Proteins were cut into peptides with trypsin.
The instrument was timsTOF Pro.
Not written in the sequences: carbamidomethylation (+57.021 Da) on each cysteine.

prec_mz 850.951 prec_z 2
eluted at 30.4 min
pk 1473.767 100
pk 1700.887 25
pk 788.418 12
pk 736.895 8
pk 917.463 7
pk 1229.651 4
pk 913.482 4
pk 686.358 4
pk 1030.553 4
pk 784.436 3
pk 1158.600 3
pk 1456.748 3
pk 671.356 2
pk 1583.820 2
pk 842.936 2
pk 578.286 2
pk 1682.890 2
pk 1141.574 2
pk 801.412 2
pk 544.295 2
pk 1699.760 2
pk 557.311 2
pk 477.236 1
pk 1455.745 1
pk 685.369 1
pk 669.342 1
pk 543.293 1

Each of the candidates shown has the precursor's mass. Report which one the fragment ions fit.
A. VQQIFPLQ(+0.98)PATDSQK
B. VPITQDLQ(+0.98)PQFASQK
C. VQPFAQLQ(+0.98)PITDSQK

Answer C: VQPFAQLQ(+0.98)PITDSQK. b and y ions matched to peaks: 4 for A, 1 for B and 13 for C.

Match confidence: 0.99
Peak labels:
- y4, 477.236
- y5, 578.286
- y7, 788.418
- y8, 917.463
- y9, 1030.553
- y10, 1158.600
- y11, 1229.651
- y13, 1473.767
- y14²⁺, 801.412
- b5, 543.293
- b6, 671.356
- b7, 784.436
- b8, 913.482
- y10-NH3, 1141.574
- y13-H2O, 1455.745
- y13-NH3, 1456.748
- y14-H2O, 1583.820
- parent, 1700.887
- internal PFAQL, 557.311
- internal PFAQLQ(+0.98), 686.358